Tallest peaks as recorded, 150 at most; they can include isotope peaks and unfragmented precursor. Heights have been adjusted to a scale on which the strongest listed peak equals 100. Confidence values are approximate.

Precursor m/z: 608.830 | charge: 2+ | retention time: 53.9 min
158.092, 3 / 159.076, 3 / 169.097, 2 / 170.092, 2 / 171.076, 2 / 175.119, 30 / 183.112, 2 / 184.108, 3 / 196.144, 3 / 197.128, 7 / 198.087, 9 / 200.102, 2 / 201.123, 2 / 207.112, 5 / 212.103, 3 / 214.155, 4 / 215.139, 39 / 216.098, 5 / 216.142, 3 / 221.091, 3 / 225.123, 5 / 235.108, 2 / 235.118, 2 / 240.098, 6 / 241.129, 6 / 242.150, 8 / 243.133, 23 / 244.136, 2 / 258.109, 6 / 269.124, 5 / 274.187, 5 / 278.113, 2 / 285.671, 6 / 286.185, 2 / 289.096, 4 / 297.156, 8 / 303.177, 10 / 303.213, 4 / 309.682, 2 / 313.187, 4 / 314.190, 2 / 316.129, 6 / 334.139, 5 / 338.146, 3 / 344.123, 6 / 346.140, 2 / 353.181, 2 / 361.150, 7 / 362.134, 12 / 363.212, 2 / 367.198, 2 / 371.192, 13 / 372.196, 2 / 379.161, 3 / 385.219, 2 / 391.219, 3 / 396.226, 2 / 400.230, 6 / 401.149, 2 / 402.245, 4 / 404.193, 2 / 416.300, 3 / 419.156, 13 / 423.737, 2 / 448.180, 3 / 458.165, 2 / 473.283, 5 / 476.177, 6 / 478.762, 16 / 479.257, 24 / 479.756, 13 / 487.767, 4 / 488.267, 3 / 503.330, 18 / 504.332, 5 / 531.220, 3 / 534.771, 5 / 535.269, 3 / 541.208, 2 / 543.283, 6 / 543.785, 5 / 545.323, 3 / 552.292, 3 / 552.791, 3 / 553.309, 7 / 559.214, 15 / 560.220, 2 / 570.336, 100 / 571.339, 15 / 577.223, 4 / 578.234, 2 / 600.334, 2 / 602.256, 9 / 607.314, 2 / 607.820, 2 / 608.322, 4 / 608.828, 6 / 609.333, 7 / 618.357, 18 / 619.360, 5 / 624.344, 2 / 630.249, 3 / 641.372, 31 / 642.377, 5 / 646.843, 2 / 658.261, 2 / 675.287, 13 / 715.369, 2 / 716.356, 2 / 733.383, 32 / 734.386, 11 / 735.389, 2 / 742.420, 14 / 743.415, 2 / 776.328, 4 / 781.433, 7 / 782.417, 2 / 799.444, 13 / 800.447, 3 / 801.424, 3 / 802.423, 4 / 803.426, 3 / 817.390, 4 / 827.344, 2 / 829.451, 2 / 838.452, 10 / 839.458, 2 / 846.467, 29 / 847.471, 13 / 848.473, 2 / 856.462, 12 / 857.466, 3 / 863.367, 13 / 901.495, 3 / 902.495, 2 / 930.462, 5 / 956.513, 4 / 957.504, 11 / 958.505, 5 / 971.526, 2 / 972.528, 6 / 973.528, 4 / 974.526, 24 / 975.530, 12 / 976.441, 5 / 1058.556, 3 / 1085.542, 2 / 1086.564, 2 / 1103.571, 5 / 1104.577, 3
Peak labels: 175.119 = y1+ +R, 303.213 = y2+ +K, 416.300 = y3+ +L, 503.330 = y4+ +S, 618.357 = y5+ +D, 309.682 = y5++, 733.383 = y6+ +D, 367.198 = y6++, 846.467 = y7+ +L, 423.737 = y7++, 974.526 = y8+ +Q, 487.767 = y8++, 1103.571 = y9+ +E, 552.292 = y9++, 243.133 = b2+ +LE, 371.192 = b3+ +Q, 158.092 = y1-NH3+, 286.185 = y2-NH3+, 715.369 = y6-H2O+, 716.356 = y6-NH3+, 956.513 = y8-H2O+, 957.504 = y8-NH3+, 478.762 = y8-H2O++, 479.257 = y8-NH3++, 543.283 = y9-H2O++, 225.123 = b2-H2O+, 353.181 = b3-H2O+, 215.139 = a2+, 608.828 = prec++, 216.142 = a2+ M+1, 244.136 = b2+ M+1, 372.196 = b3+ M+1, 479.756 = y8-NH3++ M+1, 488.267 = y8++ M+1, 504.332 = y4+ M+1, 543.785 = y9-H2O++ M+1, 552.791 = y9++ M+1, 609.333 = prec++ M+1, 619.360 = y5+ M+1, 734.386 = y6+ M+1, 735.389 = y6+ M+2, 847.471 = y7+ M+1, 848.473 = y7+ M+2, 958.505 = y8-NH3+ M+1, 975.530 = y8+ M+1, 1104.577 = y9+ M+1
Proposed peptides:
1. LEQLDDSLKR (confidence 99%)
PTMs: none | Chemical formula: C51H89N15O19 | Explained intensity: 42% | Cleavages seen: 9 of 9 | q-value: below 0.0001 | Organism: Ruegeria pomeroyi | Measured neutral mass: 1215.645 Da | Order not shown by the fragments: none

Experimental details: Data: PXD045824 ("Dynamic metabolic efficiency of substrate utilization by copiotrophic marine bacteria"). Species listed for the study: Alteromonas macleodii and Ruegeria pomeroyi DSS-3. Experimental condition: strain: DSS-3; material: cells; medium: glucose + acetate. The sample was digested using trypsin. Spectra were acquired on Orbitrap Fusion.